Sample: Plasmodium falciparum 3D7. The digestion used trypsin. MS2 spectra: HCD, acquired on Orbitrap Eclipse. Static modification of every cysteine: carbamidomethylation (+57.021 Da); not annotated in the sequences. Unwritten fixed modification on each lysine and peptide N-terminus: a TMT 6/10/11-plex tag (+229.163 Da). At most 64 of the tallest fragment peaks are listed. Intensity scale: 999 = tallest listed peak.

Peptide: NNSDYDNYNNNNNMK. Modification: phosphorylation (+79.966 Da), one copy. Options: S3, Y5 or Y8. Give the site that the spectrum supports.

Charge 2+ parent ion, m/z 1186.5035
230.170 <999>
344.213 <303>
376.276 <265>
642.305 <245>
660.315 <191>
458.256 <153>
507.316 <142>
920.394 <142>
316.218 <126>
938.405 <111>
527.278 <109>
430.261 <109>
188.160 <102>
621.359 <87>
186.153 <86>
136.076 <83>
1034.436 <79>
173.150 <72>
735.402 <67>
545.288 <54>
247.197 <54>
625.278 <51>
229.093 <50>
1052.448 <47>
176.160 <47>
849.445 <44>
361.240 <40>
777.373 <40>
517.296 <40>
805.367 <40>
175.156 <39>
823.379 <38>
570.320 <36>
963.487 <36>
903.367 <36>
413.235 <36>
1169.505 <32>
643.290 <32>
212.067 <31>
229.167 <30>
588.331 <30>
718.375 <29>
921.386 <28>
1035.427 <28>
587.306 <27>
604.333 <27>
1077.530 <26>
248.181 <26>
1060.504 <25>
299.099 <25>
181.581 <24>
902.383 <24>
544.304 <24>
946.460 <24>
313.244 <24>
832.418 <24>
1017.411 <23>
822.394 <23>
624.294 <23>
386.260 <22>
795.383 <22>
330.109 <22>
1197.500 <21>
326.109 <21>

The modification resides on Y8; written in full, NNSDYDNY[Phospho]NNNNNMK. With the modification on Y8 there is a fit to b5 at 823.379, b6 at 938.405 and b7 at 1052.448; with it on Y5 there is not. The site that agrees with b3 at 545.288, b4 at 660.315 and b6 at 938.405 is Y8 and not S3.

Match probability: 99%
Identified fragments: Y immonium 136.076, internal NN 229.093, intact tag 230.170, a1 316.218, b1 344.213, y1 376.276, a2 430.261, b2 458.256, y2 507.316, a3 517.296, b3-H2O 527.278, b3 545.288, y3-NH3 604.333, y3 621.359, b4-H2O 642.305, b4-NH3 643.290, b4 660.315, y4-NH3 718.375, y4 735.402, a5 795.383, b5-H2O 805.367, b5 823.379, y5-NH3 832.418, y5 849.445, b6-H2O 920.394, b6-NH3 921.386, b6 938.405, y6-NH3 946.460, y6 963.487, b7-H2O 1034.436, b7-NH3 1035.427, b7 1052.448, y7-NH3 1060.504, y7 1077.530